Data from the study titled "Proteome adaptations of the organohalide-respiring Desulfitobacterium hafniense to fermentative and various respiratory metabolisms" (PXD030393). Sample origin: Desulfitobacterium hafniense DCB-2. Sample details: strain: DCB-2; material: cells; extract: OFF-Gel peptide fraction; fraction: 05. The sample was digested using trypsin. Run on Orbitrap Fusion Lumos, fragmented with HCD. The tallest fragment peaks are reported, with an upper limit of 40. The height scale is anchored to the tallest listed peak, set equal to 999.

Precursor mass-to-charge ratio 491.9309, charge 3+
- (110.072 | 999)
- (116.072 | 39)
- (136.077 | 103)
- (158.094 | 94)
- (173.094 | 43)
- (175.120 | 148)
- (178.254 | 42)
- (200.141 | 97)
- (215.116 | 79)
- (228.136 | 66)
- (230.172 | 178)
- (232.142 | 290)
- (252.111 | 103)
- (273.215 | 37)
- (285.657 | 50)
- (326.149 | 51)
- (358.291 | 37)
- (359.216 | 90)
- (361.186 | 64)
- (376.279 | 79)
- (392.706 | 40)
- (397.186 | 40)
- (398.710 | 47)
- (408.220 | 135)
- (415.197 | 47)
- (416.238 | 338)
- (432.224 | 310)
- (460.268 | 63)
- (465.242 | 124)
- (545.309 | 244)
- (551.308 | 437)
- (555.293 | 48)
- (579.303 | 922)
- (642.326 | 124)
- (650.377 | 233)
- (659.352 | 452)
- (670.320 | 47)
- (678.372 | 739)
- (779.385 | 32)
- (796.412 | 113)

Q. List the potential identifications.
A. [TMT6plex]-EGYVHNIAEGR
Confidence in the match: secure, 99%

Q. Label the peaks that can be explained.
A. 110.072 immonium H, 136.077 immonium Y, 158.094 y1-NH3, 175.120 y1, 200.141 int(NI-CO), 215.116 y2-NH3, 228.136 int(NI), 230.172 whole tag, 232.142 y2, 252.111 int(HN), 359.216 b1, 361.186 y3, 398.710 y7^2, 408.220 b5^2, 415.197 y4-NH3, 416.238 b2, 432.224 y4, 465.242 b6^2, 545.309 y5, 551.308 a3, 579.303 b3, 642.326 y6-NH3, 650.377 a4, 659.352 y6, 678.372 b4, 779.385 y7-NH3, 796.412 y7

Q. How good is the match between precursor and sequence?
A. Against the calculated m/z of 491.9264, the error is +9.1 ppm.

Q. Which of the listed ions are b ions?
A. b1, b2, b3, b4, b5 and b6.

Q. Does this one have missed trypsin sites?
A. None.